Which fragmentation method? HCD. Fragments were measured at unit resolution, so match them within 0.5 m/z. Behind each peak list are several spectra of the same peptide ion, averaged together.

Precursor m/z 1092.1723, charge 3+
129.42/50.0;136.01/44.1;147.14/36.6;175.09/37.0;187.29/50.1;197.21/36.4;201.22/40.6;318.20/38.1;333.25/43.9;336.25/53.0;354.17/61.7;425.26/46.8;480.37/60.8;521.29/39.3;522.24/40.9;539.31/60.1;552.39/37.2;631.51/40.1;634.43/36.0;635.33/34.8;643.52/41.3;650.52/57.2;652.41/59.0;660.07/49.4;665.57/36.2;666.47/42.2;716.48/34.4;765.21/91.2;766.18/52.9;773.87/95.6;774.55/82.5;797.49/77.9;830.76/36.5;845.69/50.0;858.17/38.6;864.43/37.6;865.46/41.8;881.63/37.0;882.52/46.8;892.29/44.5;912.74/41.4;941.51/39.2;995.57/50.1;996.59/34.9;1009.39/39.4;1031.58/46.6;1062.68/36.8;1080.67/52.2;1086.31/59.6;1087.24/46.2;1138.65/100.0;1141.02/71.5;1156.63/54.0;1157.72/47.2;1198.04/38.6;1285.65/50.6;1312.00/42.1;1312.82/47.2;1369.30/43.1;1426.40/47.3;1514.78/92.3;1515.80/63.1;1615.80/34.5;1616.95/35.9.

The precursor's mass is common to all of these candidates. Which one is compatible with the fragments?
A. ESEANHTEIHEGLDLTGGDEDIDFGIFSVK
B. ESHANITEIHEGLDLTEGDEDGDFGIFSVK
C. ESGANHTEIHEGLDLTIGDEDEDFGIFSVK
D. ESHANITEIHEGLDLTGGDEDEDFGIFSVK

Chosen: D (ESHANITEIHEGLDLTGGDEDEDFGIFSVK).

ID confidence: high, 99%
Ions assigned: 147.14 y1, 333.25 y3, 336.25 b3-H2O, 354.17 b3, 425.26 b4, 480.37 y4, 521.29 b5-H2O or y9 2+, 539.31 b5, 631.51 b11 2+, 643.52 y11 2+, 650.52 y6, 652.41 b6, 660.07 b12 2+, 716.48 b13 2+, 797.49 y7, 830.76 b15 2+, 882.52 b8, 995.57 b9 or b19 2+, 1086.31 prec-H2O 3+, 1156.63 y10, 1157.72 y10 13C, 1285.65 y11, 1312.00 y24 2+, 1514.78 y14, 1515.80 y14 13C, 1615.80 y15, 1616.95 y15 13C